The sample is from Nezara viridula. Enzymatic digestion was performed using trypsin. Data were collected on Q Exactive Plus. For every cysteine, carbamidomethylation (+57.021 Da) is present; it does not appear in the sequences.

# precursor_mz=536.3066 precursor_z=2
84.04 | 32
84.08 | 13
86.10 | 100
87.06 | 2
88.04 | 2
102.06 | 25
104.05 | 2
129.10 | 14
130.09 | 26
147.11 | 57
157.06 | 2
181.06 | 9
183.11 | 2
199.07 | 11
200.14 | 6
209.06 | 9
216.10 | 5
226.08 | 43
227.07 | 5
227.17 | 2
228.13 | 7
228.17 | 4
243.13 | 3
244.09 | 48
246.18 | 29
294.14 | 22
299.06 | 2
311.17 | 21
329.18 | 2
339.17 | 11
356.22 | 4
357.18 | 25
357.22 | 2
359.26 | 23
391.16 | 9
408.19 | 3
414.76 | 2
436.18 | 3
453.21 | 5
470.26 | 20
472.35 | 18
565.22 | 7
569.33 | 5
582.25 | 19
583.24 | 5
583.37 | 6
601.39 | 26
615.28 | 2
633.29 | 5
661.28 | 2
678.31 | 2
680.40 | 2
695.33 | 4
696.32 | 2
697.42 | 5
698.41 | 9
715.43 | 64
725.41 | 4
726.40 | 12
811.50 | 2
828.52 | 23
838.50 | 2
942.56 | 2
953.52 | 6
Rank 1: ENINELLVK [confident, 99%]
Modifications: none; Chemical formula: C47H82N12O16; Calculated monoisotopic mass: 1070.5972 Da; Error: +1.4 ppm; Intensity explained: 80%; Protein: Staphylococcal nuclease domain-containing protein 1 (NEZAVI_LOCUS5186, A0A9P0EE14); Location: 119-127; Order not shown by the fragments: none
Peak identities:
147.11 y1
246.18 y2
359.26 y3
472.35 y4
601.39 y5
715.43 y6
828.52 y7
414.76 y7^2+
942.56 y8
244.09 b2
357.18 b3
129.10 y1-H2O
130.09 y1-NH3
228.17 y2-H2O
697.42 y6-H2O
698.41 y6-NH3
226.08 b2-H2O
227.07 b2-NH3
339.17 b3-H2O
582.25 b5-H2O
695.33 b6-H2O
696.32 b6-NH3
102.06 a1
216.10 a2
329.18 a3
200.14 internal-NI-CO
227.17 internal-LL
228.13 internal-NI
243.13 internal-EL
356.22 internal-ELL
470.26 internal-INEL
84.04 Imm-E-H2O
84.08 Imm-K-NH3
86.10 Imm-L/I
87.06 Imm-N